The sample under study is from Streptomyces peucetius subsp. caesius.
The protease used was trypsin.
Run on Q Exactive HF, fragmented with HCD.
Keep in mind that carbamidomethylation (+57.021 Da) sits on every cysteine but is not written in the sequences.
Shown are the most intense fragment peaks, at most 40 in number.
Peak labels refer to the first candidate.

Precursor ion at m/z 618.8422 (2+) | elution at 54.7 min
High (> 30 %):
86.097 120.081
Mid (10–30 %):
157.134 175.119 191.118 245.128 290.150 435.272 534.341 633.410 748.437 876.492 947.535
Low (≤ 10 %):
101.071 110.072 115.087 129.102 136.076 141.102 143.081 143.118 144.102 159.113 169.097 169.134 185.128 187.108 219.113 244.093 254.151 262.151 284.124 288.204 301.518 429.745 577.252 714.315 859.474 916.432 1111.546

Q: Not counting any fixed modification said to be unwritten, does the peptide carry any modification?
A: No modifications to list.

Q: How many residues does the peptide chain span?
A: The peptide is 11 residues long.

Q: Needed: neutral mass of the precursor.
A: Take the m/z, subtract 1.00728, multiply what remains by 2, and you get 1235.670 Da.

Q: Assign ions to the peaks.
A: 86.097: immonium L/I | 101.071: immonium Q | 115.087: a2 | 120.081: immonium F | 143.081: b2 | 175.119: y1 | 191.118: int(AF-CO) | 219.113: int(AF) | 244.093: int(QD) | 288.204: y2 | 290.150: b3 | 429.745: y7-H2O^2+ | 435.272: y3 | 534.341: y4 | 633.410: y5 | 748.437: y6 | 859.474: y7-NH3 | 876.492: y7 | 947.535: y8

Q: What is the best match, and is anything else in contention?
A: AAFAQDVVFLR
Probability correct: 0.99

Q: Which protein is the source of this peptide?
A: Acetylglutamate kinase (argB, A0ABY6I2V5), residues 47 to 57.

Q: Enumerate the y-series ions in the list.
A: y1, y2, y3, y4, y5, y6, y7 and y8.